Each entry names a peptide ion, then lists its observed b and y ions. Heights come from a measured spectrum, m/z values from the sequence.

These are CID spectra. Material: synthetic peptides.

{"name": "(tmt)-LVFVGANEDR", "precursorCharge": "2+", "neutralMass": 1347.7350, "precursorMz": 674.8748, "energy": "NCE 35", "ions": {"290.146": [45, "y2"], "343.254": [77, "b1"], "419.188": [2, "y3"], "442.323": [81, "b2"], "533.231": [6, "y4"], "589.391": [74, "b3"], "604.269": [9, "y5"], "661.290": [49, "y6"], "688.460": [51, "b4"], "745.481": [23, "b5"], "760.358": [35, "y7"], "816.518": [28, "b6"], "907.427": [79, "y8"], "930.561": [13, "b7"], "1006.495": [93, "y9"], "1059.604": [83, "b8"], "1174.631": [100, "b9"]}}

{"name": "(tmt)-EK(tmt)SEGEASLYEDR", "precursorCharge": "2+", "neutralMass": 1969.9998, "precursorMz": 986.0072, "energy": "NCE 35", "ions": {"290.146": [7, "y2"], "359.213": [7, "b1"], "419.188": [4, "y3"], "559.808": [8, "b6(2+)"], "582.252": [7, "y4"], "595.327": [6, "b7(2+)"], "638.843": [14, "b8(2+)"], "695.336": [34, "y5"], "716.471": [17, "b2"], "776.917": [23, "b10(2+)"], "782.368": [15, "y6"], "803.503": [13, "b3"], "806.904": [66, "y12(2+)"], "841.438": [25, "b11(2+)"], "853.405": [54, "y7"], "898.951": [80, "b12(2+)"], "932.545": [60, "b4"], "989.567": [2, "b5"], "1039.469": [53, "y9"], "1118.609": [53, "b6"], "1168.512": [12, "y10"], "1189.646": [16, "b7"], "1255.544": [30, "y11"], "1276.678": [11, "b8"], "1389.763": [10, "b9"], "1552.826": [10, "b10"], "1612.802": [10, "y12"], "1681.869": [41, "b11"], "1796.895": [100, "b12"]}}

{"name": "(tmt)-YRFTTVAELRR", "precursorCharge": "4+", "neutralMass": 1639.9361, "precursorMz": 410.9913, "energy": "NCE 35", "ions": {"175.119": [9, "y1"], "222.656": [70, "y3(2+)"], "248.489": [1, "y6(3+)"], "275.171": [3, "b2(2+)"], "322.696": [1, "y5(2+)"], "372.230": [2, "y6(2+)"], "393.234": [2, "b1"], "422.754": [3, "y7(2+)"], "449.753": [3, "b5(2+)"], "473.277": [3, "y8(2+)"], "489.615": [11, "b10(3+)"], "499.287": [5, "b6(2+)"], "534.806": [12, "b7(2+)"], "546.812": [4, "y9(2+)"], "599.327": [100, "b8(2+)"]}}

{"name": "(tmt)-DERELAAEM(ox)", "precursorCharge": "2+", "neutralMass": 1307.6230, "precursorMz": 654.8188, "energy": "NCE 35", "ions": {"345.197": [31, "b1"], "437.170": [8, "y4"], "472.256": [8, "b6(2+)"], "507.775": [15, "b7(2+)"], "572.296": [100, "b8(2+)"], "964.440": [23, "y8"]}}

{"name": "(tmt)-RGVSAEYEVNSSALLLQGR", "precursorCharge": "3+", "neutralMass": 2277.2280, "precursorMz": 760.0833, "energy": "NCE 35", "ions": {"232.140": [3, "y2"], "315.200": [1, "b4(2+)"], "350.719": [4, "b5(2+)"], "360.199": [13, "y3"], "386.271": [2, "b1"], "415.240": [36, "b6(2+)"], "429.264": [1, "y8(2+)"], "443.293": [1, "b2"], "472.780": [1, "y9(2+)"], "473.283": [38, "y4"], "496.772": [23, "b7(2+)"], "529.801": [2, "y10(2+)"], "542.361": [4, "b3"], "561.293": [100, "b8(2+)"], "579.336": [1, "y11(2+)"], "586.367": [47, "y5"], "610.827": [45, "b9(2+)"], "629.393": [2, "b4"], "643.857": [2, "y12(2+)"], "667.849": [88, "b10(2+)"], "699.451": [42, "y6"], "700.430": [20, "b5"], "711.365": [44, "b11(2+)"], "725.388": [4, "y13(2+)"], "770.488": [32, "y7"], "790.399": [52, "b13(2+)"], "829.473": [20, "b6"], "846.941": [40, "b14(2+)"], "857.520": [43, "y8"], "903.483": [52, "b15(2+)"], "944.552": [42, "y9"], "946.989": [5, "y18(2+)"], "960.025": [27, "b16(2+)"], "992.536": [8, "b7"], "1024.055": [22, "b17(2+)"], "1052.565": [8, "b18(2+)"], "1058.595": [59, "y10"], "1121.579": [27, "b8"], "1157.664": [19, "y11"], "1220.647": [10, "b9"], "1286.706": [4, "y12"], "1334.690": [3, "b10"], "1449.770": [4, "y13"], "1579.791": [1, "b13"]}}

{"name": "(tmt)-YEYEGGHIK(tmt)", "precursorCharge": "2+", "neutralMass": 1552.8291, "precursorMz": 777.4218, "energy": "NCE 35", "ions": {"342.224": [1, "y4(2+)"], "370.734": [2, "y5(2+)"], "376.276": [92, "y1"], "393.234": [24, "b1"], "489.360": [61, "y2"], "516.787": [10, "y7(2+)"], "522.276": [75, "b2"], "533.246": [9, "b7(2+)"], "581.309": [8, "y8(2+)"], "589.788": [14, "b8(2+)"], "626.419": [31, "y3"], "683.440": [20, "y4"], "685.339": [35, "b3"], "740.462": [100, "y5"], "814.382": [82, "b4"], "869.504": [34, "y6"], "871.404": [15, "b5"], "928.425": [32, "b6"], "1032.568": [77, "y7"], "1065.484": [69, "b7"], "1161.610": [32, "y8"], "1178.568": [51, "b8"]}}

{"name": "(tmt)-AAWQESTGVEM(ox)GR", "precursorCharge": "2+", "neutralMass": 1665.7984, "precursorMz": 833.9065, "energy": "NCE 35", "ions": {"372.244": [25, "b2"], "558.324": [25, "b3"], "686.382": [25, "b4"], "815.425": [100, "b5"], "852.388": [25, "y8"], "1159.594": [25, "b9"], "1288.637": [50, "b10"], "1295.568": [25, "y11"]}}

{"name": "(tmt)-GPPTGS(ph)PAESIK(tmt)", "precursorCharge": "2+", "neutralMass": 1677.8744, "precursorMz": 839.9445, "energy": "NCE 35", "ions": {"287.192": [5, "b1"], "376.276": [24, "y1"], "384.244": [1, "b2"], "489.360": [6, "y2"], "549.276": [1, "y8(2+)"], "576.392": [23, "y3"], "582.345": [6, "b4"], "599.800": [1, "y9(2+)"], "639.366": [7, "b5"], "648.326": [23, "y10(2+)"], "696.852": [11, "y11(2+)"], "705.434": [11, "y4"], "776.472": [10, "y5"], "806.365": [10, "b6"], "873.524": [100, "y6"], "974.455": [6, "b8"], "1040.523": [1, "y7"], "1097.544": [2, "y8"], "1103.497": [13, "b9"], "1198.592": [2, "y9"], "1295.645": [3, "y10"], "1303.613": [5, "b11"], "1392.697": [6, "y11"]}}

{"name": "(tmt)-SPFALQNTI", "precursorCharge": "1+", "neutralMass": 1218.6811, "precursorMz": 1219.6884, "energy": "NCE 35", "ions": {"475.251": [2, "y4"], "561.323": [34, "b3"], "588.335": [3, "y5"], "632.361": [87, "b4"], "659.372": [1, "y6"], "745.445": [95, "b5"], "873.503": [100, "b6"], "903.493": [69, "y8"], "987.546": [92, "b7"], "1088.594": [84, "b8"]}}